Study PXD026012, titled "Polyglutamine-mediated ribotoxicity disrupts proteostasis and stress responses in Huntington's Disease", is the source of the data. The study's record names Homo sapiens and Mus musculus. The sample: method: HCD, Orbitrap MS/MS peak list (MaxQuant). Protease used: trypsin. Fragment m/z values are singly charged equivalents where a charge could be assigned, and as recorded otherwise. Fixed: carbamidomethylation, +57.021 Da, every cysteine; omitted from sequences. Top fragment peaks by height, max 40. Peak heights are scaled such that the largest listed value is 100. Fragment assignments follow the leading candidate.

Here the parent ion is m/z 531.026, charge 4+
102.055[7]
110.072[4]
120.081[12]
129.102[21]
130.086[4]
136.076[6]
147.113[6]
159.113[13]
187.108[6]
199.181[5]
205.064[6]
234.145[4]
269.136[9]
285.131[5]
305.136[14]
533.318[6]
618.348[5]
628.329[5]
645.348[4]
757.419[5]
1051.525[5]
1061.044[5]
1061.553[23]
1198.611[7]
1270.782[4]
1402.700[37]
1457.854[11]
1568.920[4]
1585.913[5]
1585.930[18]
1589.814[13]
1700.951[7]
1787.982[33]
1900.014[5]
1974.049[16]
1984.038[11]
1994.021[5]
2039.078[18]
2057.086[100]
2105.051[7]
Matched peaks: 147.113 is y1 +K, 234.145 is y2 +S, 618.348 is y6, 1270.782 is y12, 1585.930 is y15 +DSI, 1700.951 is y16 +D, 1787.982 is y17 +S, 1974.049 is y19 +GE, 205.064 is b2 +M(ox)G, 129.102 is y1-H2O, 130.086 is y1-NH3, 1900.014 is y18-NH3, 1061.044 is p^2, 102.055 is Imm-E
Proposed sequence: M(ox)GESDDSILRLAKADGIVSK
Confidence in the match: fairly confident
Modifications: oxidation on M1 | Elemental formula: C88H153N25O33S | Bond coverage: 9 of 19 | Order taken from the database: D6-I8, L9-A14, D15-V18